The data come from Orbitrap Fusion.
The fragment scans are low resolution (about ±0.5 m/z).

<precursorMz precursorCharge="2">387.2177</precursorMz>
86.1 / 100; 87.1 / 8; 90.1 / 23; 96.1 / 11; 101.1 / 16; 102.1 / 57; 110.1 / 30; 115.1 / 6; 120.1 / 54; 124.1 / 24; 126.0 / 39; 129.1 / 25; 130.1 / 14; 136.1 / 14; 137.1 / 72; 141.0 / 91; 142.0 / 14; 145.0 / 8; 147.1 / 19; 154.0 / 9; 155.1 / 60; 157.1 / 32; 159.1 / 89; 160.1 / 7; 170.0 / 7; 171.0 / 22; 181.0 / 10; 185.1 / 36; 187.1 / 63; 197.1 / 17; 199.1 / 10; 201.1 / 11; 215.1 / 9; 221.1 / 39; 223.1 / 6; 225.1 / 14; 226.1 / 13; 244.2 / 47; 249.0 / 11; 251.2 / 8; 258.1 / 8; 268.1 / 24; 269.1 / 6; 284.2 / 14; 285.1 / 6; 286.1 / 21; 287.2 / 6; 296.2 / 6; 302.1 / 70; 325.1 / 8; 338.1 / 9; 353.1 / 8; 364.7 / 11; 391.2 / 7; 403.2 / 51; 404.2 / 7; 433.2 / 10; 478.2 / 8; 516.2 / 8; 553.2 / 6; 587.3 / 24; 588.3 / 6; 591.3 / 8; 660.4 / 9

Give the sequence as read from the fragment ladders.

Precursor (2+) at m/z 387.2177: neutral mass 772.421 Da.

y ions in order from the C-terminus, measured from water plus a proton (19.018):
y ion 155.1: +136.1 = a gap of unknown composition
y ion 302.1: +147.0 = F
y ion 403.2: +101.1 = T
y ion 516.2: +113.0 = L/I
y ion 587.3: +71.1 = A
Taking the last y ion from MH+ leaves 186.1 = possibly W, or A + D, or E + G, or S + V

b series | from N-terminus | start H+ (1.007):
b ion 187.1: +186.1 = possibly W, or A + D, or E + G, or S + V
b ion 258.1: +71.0 = A

The steps fix (186.1 Da)ALTF(136.1 Da), where a mass stands for residues that they leave open. L stands for leucine or isoleucine, which have the same mass.

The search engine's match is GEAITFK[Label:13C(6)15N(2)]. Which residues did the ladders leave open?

186.1 Da is GE, whose residues add up to 186.064.
136.1 Da is K[Label:13C(6)15N(2)], whose residues add up to 136.109.
The peptide's calculated mass is 772.421 Da.

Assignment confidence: near certain
Fragment annotation: 155.1: y1+, 302.1: y2+, 403.2: y3+, 516.2: y4+, 587.3: y5+, 187.1: b2+, 258.1: b3+, 137.1: y1-H2O+, 284.2: y2-H2O+, 170.0: b2-NH3+, 353.1: b4-H2O+, 159.1: a2+, 591.3: a6+, 86.1: imm L/I, 120.1: imm F, 404.2: y3+ iso1, 588.3: y5+ iso1